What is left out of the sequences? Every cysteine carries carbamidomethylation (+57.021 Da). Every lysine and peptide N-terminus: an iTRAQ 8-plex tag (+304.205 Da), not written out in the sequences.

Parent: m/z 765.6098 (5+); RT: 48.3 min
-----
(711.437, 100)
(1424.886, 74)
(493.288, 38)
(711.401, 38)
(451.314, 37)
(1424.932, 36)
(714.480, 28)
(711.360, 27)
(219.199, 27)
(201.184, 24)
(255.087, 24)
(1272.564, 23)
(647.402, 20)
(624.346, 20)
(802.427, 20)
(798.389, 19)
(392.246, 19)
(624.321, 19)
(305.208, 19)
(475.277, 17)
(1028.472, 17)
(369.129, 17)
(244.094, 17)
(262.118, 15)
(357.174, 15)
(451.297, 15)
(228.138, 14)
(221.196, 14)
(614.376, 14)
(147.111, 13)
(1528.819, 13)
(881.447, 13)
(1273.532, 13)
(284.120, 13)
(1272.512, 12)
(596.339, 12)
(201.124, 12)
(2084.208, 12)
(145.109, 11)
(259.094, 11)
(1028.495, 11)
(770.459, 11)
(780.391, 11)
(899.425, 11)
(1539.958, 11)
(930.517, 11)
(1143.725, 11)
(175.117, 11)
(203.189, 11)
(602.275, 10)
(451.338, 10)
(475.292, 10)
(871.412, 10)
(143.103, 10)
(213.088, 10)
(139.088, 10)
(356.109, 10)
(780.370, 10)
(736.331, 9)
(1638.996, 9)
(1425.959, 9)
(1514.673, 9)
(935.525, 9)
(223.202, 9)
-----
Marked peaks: {"451.314": "y1+", "614.376": "y2+", "711.437": "y3+", "1143.725": "y4+", "1424.886": "y7+", "1539.958": "y8+", "770.459": "y8++", "1638.996": "y9+", "2084.208": "y13+", "392.246": "b1+", "493.288": "b2+", "624.321": "b3+", "711.360": "b4+", "798.389": "b5+", "899.425": "b6+", "1028.495": "b7+", "475.277": "b2-H2O+", "780.391": "b5-H2O+", "881.447": "b6-H2O+", "596.339": "a3+", "262.118": "internal FN", "284.120": "internal DPA", "357.174": "internal ENL", "714.480": "internal PALK", "305.208": "tag ion"}
Top hit: STMSSTEENLENIAIFNVDPALKPYK (near certain)
Formula: C149[13C]21H275N40[15N]3O53S
Calculated monoisotopic mass: 3823.0482 Da
Backbone bonds with an ion: 15 of 25
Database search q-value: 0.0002
Protein match: 1,4-alpha-glucan-branching enzyme 1, chloroplastic/amyloplastic (Ahy_A08g037742, A0A445BRM6)
Organism: Arachis hypogaea
Neutral mass: 3823.013 Da
Order taken from the database: E8-I13, A14-N17, P20-L22

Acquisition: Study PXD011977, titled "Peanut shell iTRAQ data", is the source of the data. The sample comes from Arachis hypogaea. Conditions of this sample: run type: fraction series; material: shell; extract: high-pH reversed-phase peptide fraction; itraq channels: mixed treatment conditions. Peptides were generated by digestion with trypsin. The peptides were measured on TripleTOF 5600.